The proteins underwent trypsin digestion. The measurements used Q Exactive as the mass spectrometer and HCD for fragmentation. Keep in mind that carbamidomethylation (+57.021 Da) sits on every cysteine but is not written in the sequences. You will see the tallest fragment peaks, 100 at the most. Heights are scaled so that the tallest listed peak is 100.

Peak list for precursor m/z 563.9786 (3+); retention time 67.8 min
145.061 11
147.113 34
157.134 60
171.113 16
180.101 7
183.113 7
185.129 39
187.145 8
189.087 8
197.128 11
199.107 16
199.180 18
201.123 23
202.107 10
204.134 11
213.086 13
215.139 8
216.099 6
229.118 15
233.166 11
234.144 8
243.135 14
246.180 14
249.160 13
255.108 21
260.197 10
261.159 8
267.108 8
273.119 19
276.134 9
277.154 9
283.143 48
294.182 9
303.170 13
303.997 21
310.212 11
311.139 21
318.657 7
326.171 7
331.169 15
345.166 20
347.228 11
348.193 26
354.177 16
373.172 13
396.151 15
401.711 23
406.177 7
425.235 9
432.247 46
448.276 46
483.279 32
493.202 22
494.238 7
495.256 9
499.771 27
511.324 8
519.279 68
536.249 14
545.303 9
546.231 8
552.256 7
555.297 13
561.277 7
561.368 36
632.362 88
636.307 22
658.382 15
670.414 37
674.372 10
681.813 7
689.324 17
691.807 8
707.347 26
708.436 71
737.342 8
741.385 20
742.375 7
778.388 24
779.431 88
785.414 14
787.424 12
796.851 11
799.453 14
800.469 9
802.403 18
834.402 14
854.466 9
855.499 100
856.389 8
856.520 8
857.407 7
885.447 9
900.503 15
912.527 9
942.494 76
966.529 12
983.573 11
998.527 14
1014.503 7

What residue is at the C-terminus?
Lysine, K.

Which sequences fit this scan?
HLDQAAAALEPDIVVK
Confidence: confident

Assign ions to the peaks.
147.113: y1, 246.180: y2, 283.143: b5(2+), 318.657: b6(2+), 345.166: b7-H2O(2+), 354.177: b7(2+), 483.279: y9-H2O(2+), 494.238: b4, 636.307: b6, 670.414: y6, 707.347: b7, 778.388: b8, 799.453: y7, 912.527: y8, 983.573: y9

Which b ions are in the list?
b4, b5, b6, b7 and b8.

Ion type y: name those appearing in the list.
y1, y2, y6, y7, y8 and y9.